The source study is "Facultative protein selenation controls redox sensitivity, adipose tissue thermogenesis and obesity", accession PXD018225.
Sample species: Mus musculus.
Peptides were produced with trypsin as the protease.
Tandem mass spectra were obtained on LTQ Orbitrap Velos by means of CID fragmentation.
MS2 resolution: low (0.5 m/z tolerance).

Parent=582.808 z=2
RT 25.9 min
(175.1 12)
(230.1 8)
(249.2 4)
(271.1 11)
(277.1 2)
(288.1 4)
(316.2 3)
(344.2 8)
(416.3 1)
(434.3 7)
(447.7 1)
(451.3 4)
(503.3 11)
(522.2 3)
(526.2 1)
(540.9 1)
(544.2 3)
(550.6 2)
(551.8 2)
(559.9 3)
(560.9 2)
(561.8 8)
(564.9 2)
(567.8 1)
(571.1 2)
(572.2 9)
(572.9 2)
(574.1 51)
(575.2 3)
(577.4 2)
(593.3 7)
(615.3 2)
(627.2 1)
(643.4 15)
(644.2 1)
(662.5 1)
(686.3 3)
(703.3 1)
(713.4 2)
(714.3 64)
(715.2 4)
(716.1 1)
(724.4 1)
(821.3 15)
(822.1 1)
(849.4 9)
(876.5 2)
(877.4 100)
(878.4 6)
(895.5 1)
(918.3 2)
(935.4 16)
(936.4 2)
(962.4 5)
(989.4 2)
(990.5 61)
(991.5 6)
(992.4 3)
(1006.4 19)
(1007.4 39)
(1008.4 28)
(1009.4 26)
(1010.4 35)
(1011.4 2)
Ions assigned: 175.1 (y1 +R), 288.1 (y2 +L), 451.3 (y3 +Y), 522.2 (y4 +A), 593.3 (y5 +A), 821.3 (y6 +C(nem)), 344.2 (b1 +(tmt)-N), 572.2 (b2 +C(nem)), 643.4 (b3 +A), 714.3 (b4 +A), 877.4 (b5 +Y), 990.5 (b6 +L), 271.1 (y2-NH3), 434.3 (y3-NH3), 316.2 (a1), 544.2 (a2), 615.3 (a3), 686.3 (a4), 849.4 (a5), 962.4 (a6), 574.1 (p-H2O²⁺), 644.2 (b3 M+1), 715.2 (b4 M+1), 878.4 (b5 M+1), 991.5 (b6 M+1)
Putative peptide: (tmt)-NC(nem)AAYLR (confidence 99%)
Modifications: a TMT 6/10/11-plex tag on the N-terminus and N-ethylmaleimide on C2 | Calculated monoisotopic mass: 1163.5960 Da | Protein's organism: Mus musculus | Observed mass: 1163.601 Da